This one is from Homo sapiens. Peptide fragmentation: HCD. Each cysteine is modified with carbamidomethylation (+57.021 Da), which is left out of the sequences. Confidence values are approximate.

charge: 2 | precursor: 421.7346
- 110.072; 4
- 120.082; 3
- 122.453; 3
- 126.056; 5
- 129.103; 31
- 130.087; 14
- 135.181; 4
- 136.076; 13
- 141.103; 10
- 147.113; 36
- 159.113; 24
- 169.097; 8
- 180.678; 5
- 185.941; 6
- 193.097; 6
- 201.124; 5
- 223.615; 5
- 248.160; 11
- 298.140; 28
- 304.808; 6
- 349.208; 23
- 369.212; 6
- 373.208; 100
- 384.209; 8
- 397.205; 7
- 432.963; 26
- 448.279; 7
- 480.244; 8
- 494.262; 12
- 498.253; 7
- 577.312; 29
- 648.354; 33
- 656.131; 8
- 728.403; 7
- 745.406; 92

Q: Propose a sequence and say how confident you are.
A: PPAEVTTK [very strong, 99%]

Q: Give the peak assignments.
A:
- y1-H2O, 129.103
- y1-NH3, 130.087
- int PA-CO, 141.103
- y1, 147.113
- int PA, 169.097
- int VT, 201.124
- y2, 248.160
- int PAE, 298.140
- y3, 349.208
- y7²⁺, 373.208
- int PAEV, 397.205
- y4, 448.279
- b5, 494.262
- int PAEVT, 498.253
- y5, 577.312
- y6, 648.354
- y7, 745.406